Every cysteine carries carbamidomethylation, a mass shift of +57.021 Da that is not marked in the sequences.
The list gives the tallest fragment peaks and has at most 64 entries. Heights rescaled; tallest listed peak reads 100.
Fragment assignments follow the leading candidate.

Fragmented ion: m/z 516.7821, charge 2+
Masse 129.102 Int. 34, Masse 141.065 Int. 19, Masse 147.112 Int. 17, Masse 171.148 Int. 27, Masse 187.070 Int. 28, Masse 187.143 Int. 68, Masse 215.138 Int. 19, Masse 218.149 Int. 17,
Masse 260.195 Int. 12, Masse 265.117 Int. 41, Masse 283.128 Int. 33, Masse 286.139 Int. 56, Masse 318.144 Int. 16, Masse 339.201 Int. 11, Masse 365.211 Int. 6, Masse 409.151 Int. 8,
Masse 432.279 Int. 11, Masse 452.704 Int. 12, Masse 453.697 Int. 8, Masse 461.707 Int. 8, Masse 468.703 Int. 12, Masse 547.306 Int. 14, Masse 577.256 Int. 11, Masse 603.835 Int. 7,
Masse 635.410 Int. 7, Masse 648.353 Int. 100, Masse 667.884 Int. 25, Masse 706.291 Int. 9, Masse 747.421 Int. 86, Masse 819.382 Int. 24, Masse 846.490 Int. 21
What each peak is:
m/z 129.102: y1-18
m/z 147.112: y1
m/z 187.070: b2
m/z 187.143: internal TI-28
m/z 215.138: internal TI
m/z 218.149: y2
m/z 286.139: b3
m/z 365.211: y7-18^2+
m/z 432.279: y4
m/z 547.306: y5
m/z 648.353: y6
m/z 747.421: y7
m/z 846.490: y8
Peptide matches:
  ADVVTDTIAK (high, 99%)
PTMs: none
Elemental formula: C44H77N11O17
Error: -0.2 ppm
Matched intensity: 62%
Bond coverage: 7 of 9
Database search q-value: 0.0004
Protein's organism: Mycolicibacterium smegmatis
Precursor neutral mass: 1031.550 Da
Order taken from the database: A1-D2, T7-I8

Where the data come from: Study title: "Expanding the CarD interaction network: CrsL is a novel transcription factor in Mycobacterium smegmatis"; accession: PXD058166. The biological source of the sample is Mycolicibacterium smegmatis. Anti-FLAG M2 resin immunoprecipitation from lysates, elution with 3x FLAG peptide, tryptic digestion; nanoLC on Acclaim PepMap100 50 cm column coupled to Orbitrap Fusion Lumos, label-free. Conditions of this sample: material: cells; genotype: CarD-FLAG; treatment: anhydrotetracycline induction; dose: 1 ng/mL anhydrotetracycline; time: exponential phase (6 h); medium: Middlebrook 7H9 with 0.2% glycerol and 0.05% Tween 80; extract: anti-FLAG immunoprecipitation eluate. For digestion, trypsin was used. Measured on Orbitrap Fusion Lumos (HCD).